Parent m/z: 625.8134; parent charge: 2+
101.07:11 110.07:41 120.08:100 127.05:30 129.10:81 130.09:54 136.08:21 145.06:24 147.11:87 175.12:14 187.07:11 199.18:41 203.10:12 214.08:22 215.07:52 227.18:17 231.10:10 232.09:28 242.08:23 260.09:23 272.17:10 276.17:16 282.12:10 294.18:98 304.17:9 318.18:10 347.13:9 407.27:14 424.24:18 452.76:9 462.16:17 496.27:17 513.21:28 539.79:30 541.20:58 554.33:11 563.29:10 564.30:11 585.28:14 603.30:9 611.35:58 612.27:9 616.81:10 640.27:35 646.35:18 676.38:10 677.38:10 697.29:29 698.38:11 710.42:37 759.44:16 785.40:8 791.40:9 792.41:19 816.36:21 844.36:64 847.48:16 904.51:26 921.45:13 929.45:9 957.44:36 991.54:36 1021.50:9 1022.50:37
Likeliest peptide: (+57.02)-DSSGHVGFIFK (moderate, 70%); alternatively D(+57.02)SSGHVGFIFK (very low, 20%)
The site of the modification is ambiguous.
Protein: Syntenin-1 (Sdcbp, O08992)
Residues: 205-215
Species: Mus musculus
Observed mass: 1249.612 Da
Fragment ions for the leading candidate:
| m/z | ion |
|---|---|
| 147.11 | y1 |
| 294.18 | y2 |
| 407.27 | y3 |
| 611.35 | y5 |
| 710.42 | y6 |
| 847.48 | y7 |
| 424.24 | y7++ |
| 904.51 | y8 |
| 452.76 | y8++ |
| 991.54 | y9 |
| 496.27 | y9++ |
| 539.79 | y10++ |
| 260.09 | b2 |
| 541.20 | b5 |
| 640.27 | b6 |
| 697.29 | b7 |
| 844.36 | b8 |
| 957.44 | b9 |
| 129.10 | y1-H2O |
| 130.09 | y1-NH3 |
| 276.17 | y2-H2O |
| 242.08 | b2-H2O |
| 145.06 | a1 |
| 232.09 | a2 |
| 513.21 | a5 |
| 612.27 | a6 |
| 816.36 | a8 |
| 929.45 | a9 |
| 616.81 | precursor-H2O++ |
| 282.12 | internal SGH |
| 304.17 | internal VGF |
| 318.18 | internal GFI |
| 110.07 | imm. H |
| 120.08 | imm. F |

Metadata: The study covers Homo sapiens and Mus musculus. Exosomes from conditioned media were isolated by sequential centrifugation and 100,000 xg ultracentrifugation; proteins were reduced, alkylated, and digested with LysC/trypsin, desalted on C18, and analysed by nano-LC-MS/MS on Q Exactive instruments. Enzyme: trypsin. Fragmented by HCD.